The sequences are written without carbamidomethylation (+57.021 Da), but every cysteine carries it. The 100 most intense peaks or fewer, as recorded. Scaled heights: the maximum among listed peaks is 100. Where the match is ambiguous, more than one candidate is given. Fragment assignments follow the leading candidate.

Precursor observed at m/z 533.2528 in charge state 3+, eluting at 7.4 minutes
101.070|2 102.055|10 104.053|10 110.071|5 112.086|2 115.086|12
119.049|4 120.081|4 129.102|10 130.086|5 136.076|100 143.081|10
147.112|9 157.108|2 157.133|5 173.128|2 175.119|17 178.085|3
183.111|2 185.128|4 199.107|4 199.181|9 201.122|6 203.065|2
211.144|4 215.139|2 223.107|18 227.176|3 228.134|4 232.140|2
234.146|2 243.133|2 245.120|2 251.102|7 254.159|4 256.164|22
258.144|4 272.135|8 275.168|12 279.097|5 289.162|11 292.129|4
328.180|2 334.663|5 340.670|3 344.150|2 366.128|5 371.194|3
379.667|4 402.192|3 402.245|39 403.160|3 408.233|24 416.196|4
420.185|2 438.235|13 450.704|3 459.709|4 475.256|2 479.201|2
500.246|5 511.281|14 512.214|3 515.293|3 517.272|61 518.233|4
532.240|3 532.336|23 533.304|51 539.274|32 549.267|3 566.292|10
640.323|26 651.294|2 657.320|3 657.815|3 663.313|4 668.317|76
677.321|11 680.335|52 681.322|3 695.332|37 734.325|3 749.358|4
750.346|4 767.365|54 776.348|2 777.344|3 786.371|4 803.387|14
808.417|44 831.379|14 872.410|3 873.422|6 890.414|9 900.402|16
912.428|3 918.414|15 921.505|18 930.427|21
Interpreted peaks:
  136.076 Y immonium
  668.317 b6
  517.272 y4
  767.365 y6
  680.335 y5
  402.245 y3
  539.274 b5
  640.323 a6
  408.233 b4
  930.427 y7
  223.107 int(YS-CO)
  175.119 y1
  900.402 b8-H2O
  918.414 b8
  803.387 a7
  831.379 b7
  511.281 a5
  289.162 y2
  102.055 E immonium
  104.053 M immonium
  890.414 a8
  272.135 y2-NH3
  251.102 int(YS)
  334.663 b6++
  279.097 int(YD)
  500.246 y4-NH3
  366.128 int(SYD)
  254.159 b2
  459.709 b8++
  663.313 y5-NH3
  749.358 y6-H2O
  416.196 b7++
  228.134 int(IN)
  750.346 y6-NH3
  340.670 y5++
  512.214 int(PPGME)
  450.704 b8-H2O++
  912.428 y7-H2O
  651.294 b6-NH3
  157.108 y1-H2O
  112.086 R-NH3 immonium
Candidate: RPPGMEYSYDINR, 0.99
PTMs: none; Calculated mass: 1596.7355 Da; Matched intensity: 62%; Backbone bonds with an ion: 10 of 12

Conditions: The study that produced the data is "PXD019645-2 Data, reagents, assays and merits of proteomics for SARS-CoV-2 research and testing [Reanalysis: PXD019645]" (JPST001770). For digestion, trypsin was used. Analysis was carried out on Orbitrap Fusion Lumos.